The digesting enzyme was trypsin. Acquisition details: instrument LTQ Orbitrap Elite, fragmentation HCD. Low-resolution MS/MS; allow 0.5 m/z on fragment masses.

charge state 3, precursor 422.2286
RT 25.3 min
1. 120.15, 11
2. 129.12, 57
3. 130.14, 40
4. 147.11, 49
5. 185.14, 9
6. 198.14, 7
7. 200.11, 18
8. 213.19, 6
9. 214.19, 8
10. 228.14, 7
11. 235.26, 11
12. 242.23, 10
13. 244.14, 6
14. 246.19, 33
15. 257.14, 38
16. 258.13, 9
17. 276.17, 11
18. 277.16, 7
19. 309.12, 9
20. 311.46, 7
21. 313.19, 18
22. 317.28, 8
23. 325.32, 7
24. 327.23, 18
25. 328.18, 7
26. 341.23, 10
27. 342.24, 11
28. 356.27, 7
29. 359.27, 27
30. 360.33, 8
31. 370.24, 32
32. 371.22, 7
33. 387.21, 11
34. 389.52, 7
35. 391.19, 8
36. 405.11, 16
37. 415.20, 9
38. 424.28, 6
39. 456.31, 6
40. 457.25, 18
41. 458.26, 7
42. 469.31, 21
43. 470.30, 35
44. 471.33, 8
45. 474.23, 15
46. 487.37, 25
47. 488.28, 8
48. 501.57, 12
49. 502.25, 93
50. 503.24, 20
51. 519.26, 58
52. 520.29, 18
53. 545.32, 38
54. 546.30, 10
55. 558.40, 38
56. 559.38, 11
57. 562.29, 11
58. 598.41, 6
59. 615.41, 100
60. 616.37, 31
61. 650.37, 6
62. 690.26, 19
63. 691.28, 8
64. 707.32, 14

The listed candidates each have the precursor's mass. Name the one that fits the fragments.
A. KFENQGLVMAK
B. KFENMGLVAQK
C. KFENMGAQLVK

Candidate C: KFENMGAQLVK. b and y ions matched in the spectrum: 6 for A, 10 for B and 14 for C.

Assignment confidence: high
Interpreted peaks:
* 147.11 = y1+
* 246.19 = y2+
* 359.27 = y3+
* 487.37 = y4+
* 244.14 = y4++
* 558.40 = y5+
* 615.41 = y6+
* 276.17 = b2+
* 519.26 = b4+
* 650.37 = b5+
* 707.32 = b6+
* 129.12 = y1-H2O+
* 228.14 = y2-H2O+
* 341.23 = y3-H2O+
* 342.24 = y3-NH3+
* 469.31 = y4-H2O+
* 470.30 = y4-NH3+
* 598.41 = y6-NH3+
* 387.21 = b3-H2O+
* 502.25 = b4-NH3+
* 120.15 = imm. F
* 360.33 = y3+ isotope
* 471.33 = y4-NH3+ isotope
* 488.28 = y4+ isotope
* 503.24 = b4-NH3+ isotope
* 520.29 = b4+ isotope
* 559.38 = y5+ isotope
* 616.37 = y6+ isotope